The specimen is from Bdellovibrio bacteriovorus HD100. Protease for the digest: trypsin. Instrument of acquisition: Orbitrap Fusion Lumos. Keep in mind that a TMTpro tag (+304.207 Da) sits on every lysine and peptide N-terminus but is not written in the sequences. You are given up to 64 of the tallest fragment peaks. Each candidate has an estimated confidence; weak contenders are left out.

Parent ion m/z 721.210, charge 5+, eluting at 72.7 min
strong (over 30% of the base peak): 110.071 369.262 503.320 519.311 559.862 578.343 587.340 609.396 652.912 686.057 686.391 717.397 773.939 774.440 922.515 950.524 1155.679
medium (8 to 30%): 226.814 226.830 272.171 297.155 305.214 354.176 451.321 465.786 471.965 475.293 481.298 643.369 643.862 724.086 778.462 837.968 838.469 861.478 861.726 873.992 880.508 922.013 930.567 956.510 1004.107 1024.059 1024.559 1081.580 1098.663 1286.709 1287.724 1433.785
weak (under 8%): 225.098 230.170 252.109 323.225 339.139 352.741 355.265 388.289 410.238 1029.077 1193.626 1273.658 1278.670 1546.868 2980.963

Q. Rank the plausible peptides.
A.
1) KPGNLVSHNFGPAQIFMGPAPEKPR | very high, 99%

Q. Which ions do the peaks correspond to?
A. 110.071 -> imm H, 225.098 -> int. SH, 252.109 -> int. HN, 272.171 -> y2+, 297.155 -> int. PAQ, 305.214 -> whole tag, 339.139 -> int. SHN, 352.741 -> y3++, 354.176 -> int. GPAQ, 369.262 -> b1++, 410.238 -> int. PAQI, 465.786 -> y5++, 481.298 -> b8+++, 503.320 -> b4++, 519.311 -> b9+++, 559.862 -> b5++, 578.343 -> y8++, 587.340 -> b11+++, 609.396 -> b6++, 643.369 -> b13+++, 643.862 -> y9++, 652.912 -> b7++, 686.057 -> b14+++, 686.391 -> b14+++ 13C, 717.397 -> y10++, 773.939 -> y11++, 774.440 -> y11++ 13C, 778.462 -> b9++, 837.968 -> y12++, 838.469 -> y12++ 13C, 880.508 -> b11++, 922.013 -> y14++, 922.515 -> y14++ 13C, 930.567 -> y5+, 950.524 -> y15++, 1024.059 -> y16++, 1024.559 -> y16++ 13C, 1098.663 -> y7+, 1155.679 -> y8+, 1286.709 -> y9+, 1287.724 -> y9+ 13C, 1433.785 -> y10+, 1546.868 -> y11+

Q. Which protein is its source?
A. Putative cytochrome c biogenesis protein (Bd1604, Q6MMM2), residues 220 to 244.

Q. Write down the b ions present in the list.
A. b1, b4, b5, b6, b7, b8, b9, b11, b13 and b14.